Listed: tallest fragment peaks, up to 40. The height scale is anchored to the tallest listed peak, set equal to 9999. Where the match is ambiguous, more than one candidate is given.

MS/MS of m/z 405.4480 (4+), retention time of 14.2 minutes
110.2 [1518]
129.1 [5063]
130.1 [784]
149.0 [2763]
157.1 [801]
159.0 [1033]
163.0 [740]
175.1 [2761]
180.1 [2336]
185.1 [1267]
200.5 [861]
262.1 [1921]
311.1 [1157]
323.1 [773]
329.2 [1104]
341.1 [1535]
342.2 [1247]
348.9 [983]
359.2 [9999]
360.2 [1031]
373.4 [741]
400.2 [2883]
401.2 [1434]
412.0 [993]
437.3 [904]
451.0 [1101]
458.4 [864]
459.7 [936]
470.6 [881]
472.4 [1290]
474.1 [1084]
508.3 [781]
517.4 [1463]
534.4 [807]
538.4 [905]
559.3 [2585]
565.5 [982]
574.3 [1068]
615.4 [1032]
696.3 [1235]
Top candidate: NDKDAGGQHHSIPSR (99%)
Mods: none; Bonds covered: 6 of 14; Stretches of unproven order: N1-A5, G6-H9, S11-I12
Peak identities: 110.2 [imm(H)]; 175.1 [y1]; 262.1 [y2]; 341.1 [b3-NH3 or y3-H2O]; 359.2 [y3]; 360.2 [y3 M+1]; 472.4 [y4 or y8-H2O 2+]; 538.4 [y10 2+]; 559.3 [y5]; 696.3 [y6]

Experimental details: Organisms in this study: Rhizobium sp. Leaf68 and Sphingomonas sp. Leaf257. Enzyme used for proteolysis: trypsin. The mass spectrometer used was Orbitrap Fusion, with HCD as the fragmentation method. MS2 resolution: low (0.5 m/z tolerance).